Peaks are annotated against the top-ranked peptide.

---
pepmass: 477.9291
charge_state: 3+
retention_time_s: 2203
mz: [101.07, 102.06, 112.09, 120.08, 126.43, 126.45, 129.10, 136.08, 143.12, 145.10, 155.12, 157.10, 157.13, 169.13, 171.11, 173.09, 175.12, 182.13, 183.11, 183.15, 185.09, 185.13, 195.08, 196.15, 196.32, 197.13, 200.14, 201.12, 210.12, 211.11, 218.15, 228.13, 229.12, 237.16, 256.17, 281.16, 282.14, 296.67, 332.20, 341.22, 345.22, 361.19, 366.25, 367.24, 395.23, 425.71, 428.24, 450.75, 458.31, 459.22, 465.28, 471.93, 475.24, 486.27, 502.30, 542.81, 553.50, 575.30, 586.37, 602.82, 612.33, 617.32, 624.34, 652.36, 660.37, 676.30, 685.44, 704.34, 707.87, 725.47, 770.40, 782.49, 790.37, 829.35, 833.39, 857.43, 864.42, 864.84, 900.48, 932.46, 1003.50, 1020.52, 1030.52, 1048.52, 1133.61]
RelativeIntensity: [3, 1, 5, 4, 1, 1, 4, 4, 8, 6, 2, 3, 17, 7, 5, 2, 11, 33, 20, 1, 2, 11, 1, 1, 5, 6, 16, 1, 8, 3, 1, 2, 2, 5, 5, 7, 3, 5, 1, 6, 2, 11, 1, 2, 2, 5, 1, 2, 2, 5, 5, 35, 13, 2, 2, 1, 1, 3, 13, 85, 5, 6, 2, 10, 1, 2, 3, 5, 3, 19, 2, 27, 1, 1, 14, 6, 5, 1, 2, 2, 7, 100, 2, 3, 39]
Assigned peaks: a1 at 101.07, immonium E at 102.06, immonium R-NH3 at 112.09, immonium F at 120.08, int. VA-CO at 143.12, int. AI-CO at 157.13, int. VA at 171.11, y1 at 175.12, int. AI at 185.13, a2 at 200.14, int. VE-CO at 201.12, b2-H2O at 210.12, b2-NH3 at 211.11, b2 at 228.13, int. VE at 229.12, int. AIA at 256.17, b3-H2O at 281.16, b3-NH3 at 282.14, y4^2 at 296.67, y5^2 at 361.19, b4-NH3 at 395.23, y6^2 at 425.71, y3-NH3 at 428.24, b5-H2O at 465.28, precursor-H2O^3 at 471.93, y7^2 at 475.24, y4-NH3 at 575.30, y10^2 at 602.82, y11^2 at 652.36, y5-NH3 at 704.34, y6-NH3 at 833.39, y7-NH3 at 932.46, y8-NH3 at 1003.50, y8 at 1020.52, y9 at 1133.61
Matches:
#1 QVAIAVEEFNRR (99%)
Chemical formula: C62H102N20O19
Calculated monoisotopic mass: 1430.7630 Da
Share of listed intensity explained: 66%
Cleavages seen: 9 of 11
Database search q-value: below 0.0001
Source protein: Vacuolar protein sorting-associated protein (SMACR_09548, A0A8S8ZY54)
Measured neutral mass: 1430.765 Da
Probable co-eluting peptide: TAPVQLGLR [z=2] - b2 at 173.09, y3 at 345.22, y4 at 458.31, y5 at 586.37, y6 at 685.44, y7 at 782.49

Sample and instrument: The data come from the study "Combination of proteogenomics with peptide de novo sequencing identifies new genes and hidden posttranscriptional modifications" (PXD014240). The origin of the sample is Sordaria macrospora. Sample details: strain: R19027 (wild type); genotype: wild type; genome: PRJNA391581; material: mycelium; time: 7 days; medium: BMM liquid medium; method: trypsin digestion, pH 8. Digestion enzyme: trypsin.